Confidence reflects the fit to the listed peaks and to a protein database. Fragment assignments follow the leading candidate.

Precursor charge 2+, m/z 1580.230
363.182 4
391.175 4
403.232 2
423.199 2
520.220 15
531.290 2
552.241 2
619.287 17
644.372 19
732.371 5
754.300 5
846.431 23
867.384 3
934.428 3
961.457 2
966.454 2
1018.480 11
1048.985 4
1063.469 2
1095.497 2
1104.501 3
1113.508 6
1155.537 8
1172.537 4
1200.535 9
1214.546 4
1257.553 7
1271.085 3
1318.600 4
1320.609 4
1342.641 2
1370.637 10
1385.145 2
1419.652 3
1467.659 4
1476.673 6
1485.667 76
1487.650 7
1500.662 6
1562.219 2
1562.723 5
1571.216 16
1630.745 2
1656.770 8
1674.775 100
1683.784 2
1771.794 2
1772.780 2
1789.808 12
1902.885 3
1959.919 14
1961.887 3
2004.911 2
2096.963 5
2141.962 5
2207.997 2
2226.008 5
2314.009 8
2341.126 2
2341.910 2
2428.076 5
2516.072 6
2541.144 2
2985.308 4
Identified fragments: 363.182 a(2), 391.175 b(2), 403.232 y(3), 423.199 internal HGID, 520.220 b(3), 531.290 y(4), 619.287 b(4), 644.372 y(5), 732.371 b(5), 846.431 y(7), 934.428 b(7), 961.457 y(8), 1018.480 y(9), 1048.985 y(19)++, 1063.469 b(8), 1104.501 y(20)-H2O++, 1113.508 y(20)++, 1155.537 y(10), 1172.537 a(9), 1200.535 b(9), 1214.546 y(22)++, 1257.553 b(10), 1271.085 y(23)++, 1318.600 y(11), 1320.609 y(24)++, 1342.641 a(11), 1370.637 b(11), 1385.145 y(25)++, 1419.652 y(12), 1467.659 b(12)-H2O, 1476.673 y(13), 1485.667 b(12), 1571.216 precursor-H2O++, 1656.770 y(15)-H2O, 1674.775 y(15), 1683.784 b(14), 1771.794 y(16)-H2O, 1772.780 y(16)-NH3, 1789.808 y(16), 1902.885 y(17), 1959.919 y(18), 2004.911 b(17), 2096.963 y(19), 2141.962 b(18), 2207.997 y(20)-H2O, 2226.008 y(20), 2314.009 b(20), 2428.076 y(22), 2516.072 b(22), 2541.144 y(23), 2985.308 b(26)
Leading candidate: [+57.0215]-FWEVISDEHGIDPTGTYHGDSDLQLDR
Probability: 0.70
Other possibilities: anything else 0.30
Observed mass: 3158.445 Da

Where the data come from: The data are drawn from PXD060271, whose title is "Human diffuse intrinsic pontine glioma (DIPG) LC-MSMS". Derived from Homo sapiens. The digesting enzyme was trypsin. Spectra were acquired by HCD fragmentation; the instrument was Q Exactive HF.